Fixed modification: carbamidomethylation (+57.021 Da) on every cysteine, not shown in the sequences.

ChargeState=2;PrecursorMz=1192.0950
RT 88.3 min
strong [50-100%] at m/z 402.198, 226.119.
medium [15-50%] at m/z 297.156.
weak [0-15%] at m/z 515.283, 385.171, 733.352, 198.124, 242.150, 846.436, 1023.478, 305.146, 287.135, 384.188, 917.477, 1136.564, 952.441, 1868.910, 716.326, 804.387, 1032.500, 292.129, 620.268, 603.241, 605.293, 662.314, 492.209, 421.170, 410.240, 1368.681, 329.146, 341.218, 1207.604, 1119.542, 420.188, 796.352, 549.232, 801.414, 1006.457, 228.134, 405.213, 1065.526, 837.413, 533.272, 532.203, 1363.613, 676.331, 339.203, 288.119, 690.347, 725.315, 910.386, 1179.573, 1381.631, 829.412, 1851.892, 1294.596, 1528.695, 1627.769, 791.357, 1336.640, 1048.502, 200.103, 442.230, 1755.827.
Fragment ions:
m/z 305.146: y3 +QAS
m/z 402.198: y4 +P
m/z 515.283: y5 +L
m/z 242.150: b2 +IQ
m/z 405.213: b3 +Y
m/z 533.272: b4 +Q
m/z 662.314: b5 +E
m/z 733.352: b6 +A
m/z 846.436: b7 +L
m/z 917.477: b8 +A
m/z 1032.500: b9 +D
m/z 1179.573: b10 +F
m/z 1294.596: b11 +D
m/z 1381.631: b12 +S
m/z 1528.695: b13 +F
m/z 1755.827: b15 +LN
m/z 1868.910: b16 +L
m/z 287.135: y3-H2O
m/z 288.119: y3-NH3
m/z 384.188: y4-H2O
m/z 385.171: y4-NH3
m/z 716.326: b6-NH3
m/z 829.412: b7-NH3
m/z 1363.613: b12-H2O
m/z 1851.892: b16-NH3
m/z 198.124: internal-PQ-CO
m/z 200.103: internal-QA
m/z 226.119: internal-PQ
m/z 228.134: internal-LN
m/z 292.129: internal-QY
m/z 297.156: internal-PQA
m/z 329.146: internal-QEA
m/z 339.203: internal-LPQ
m/z 341.218: internal-LNL
m/z 410.240: internal-LPQA
m/z 420.188: internal-QYQ
m/z 421.170: internal-YQE
m/z 442.230: internal-QEAL
m/z 492.209: internal-YQEA
m/z 549.232: internal-QYQE
Call: IQYQEALADFDSFLNLLPQAS (99%)
Modifications: none
Chemical formula: C109H163N25O35
Theoretical neutral mass: 2382.1743 Da
Error: +0.5 ppm
Matched intensity: 85%
From protein: CyanoQ (psbQ, P73048)
Species: Synechocystis sp.

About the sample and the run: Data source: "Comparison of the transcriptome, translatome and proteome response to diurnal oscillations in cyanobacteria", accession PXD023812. Organism of origin: Synechocystis sp. PCC 6803 substr. GT-I. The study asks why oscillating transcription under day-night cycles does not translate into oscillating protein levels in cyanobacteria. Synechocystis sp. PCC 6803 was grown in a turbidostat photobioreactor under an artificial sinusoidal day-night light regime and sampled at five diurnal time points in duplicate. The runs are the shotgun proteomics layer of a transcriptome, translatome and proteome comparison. Experimental condition: strain: PCC 6803 substrain GT-I; material: cells; medium: BG-11; setting: turbidostat photobioreactor, artificial day-night light regime, 7% CO2. Protein digestion was performed with trypsin. Mass spectrometer Q Exactive HF, fragmentation HCD.